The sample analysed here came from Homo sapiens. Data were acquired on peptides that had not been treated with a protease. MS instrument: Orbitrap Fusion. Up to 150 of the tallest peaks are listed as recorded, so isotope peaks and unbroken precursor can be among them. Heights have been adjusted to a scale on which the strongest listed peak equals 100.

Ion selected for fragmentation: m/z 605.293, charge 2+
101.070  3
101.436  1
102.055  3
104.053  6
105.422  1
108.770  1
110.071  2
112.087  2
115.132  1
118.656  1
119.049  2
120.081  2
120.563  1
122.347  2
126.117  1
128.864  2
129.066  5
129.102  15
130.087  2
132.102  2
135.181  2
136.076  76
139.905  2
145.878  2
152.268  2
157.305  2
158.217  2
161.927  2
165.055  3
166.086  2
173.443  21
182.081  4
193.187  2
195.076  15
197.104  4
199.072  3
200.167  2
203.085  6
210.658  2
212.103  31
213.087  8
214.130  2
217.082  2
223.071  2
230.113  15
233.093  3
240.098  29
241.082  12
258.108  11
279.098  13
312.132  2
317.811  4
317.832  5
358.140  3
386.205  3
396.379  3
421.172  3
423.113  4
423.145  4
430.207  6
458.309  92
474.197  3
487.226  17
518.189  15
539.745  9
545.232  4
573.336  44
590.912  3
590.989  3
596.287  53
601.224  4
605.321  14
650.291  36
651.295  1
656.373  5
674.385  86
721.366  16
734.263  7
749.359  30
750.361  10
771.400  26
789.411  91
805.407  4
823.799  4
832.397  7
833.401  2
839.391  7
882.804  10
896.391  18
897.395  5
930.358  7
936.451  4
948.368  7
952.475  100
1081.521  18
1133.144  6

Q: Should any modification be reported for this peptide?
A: No, none to report.

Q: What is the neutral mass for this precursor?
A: 1208.571 Da, i.e. (m/z − 1.00728) × 2.

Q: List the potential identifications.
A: QEYDTDGRLI - very strong

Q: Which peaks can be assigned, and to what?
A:
mz,ion
101.070,a_1+
102.055,immonium E
112.087,immonium R-NH3
132.102,y_1+
136.076,immonium Y
199.072,int(DT-H2O)
214.130,int(GR)
217.082,int(DT)
230.113,a_2+
240.098,b_2-H2O+
241.082,b_2-NH3+
258.108,b_2+
279.098,int(YD)
386.205,y_7-H2O++
421.172,b_3+
430.207,int(TDGR)
458.309,y_4+
474.197,b_8-H2O++
518.189,b_4-H2O+
539.745,b_9++
573.336,y_5+
596.287,parent-H2O++
656.373,y_6-H2O+
674.385,y_6+
734.263,b_6-H2O+
771.400,y_7-H2O+
789.411,y_7+
948.368,b_8-NH3+
952.475,y_8+
1081.521,y_9+

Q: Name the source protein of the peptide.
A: Histone-lysine N-methyltransferase SETD7 (SETD7, Q8WTS6), residues 96 to 105.

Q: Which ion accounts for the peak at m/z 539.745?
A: For m/z 539.745, the assignment is b_9++: the first 9 residues (QEYDTDGRL), charge 2+.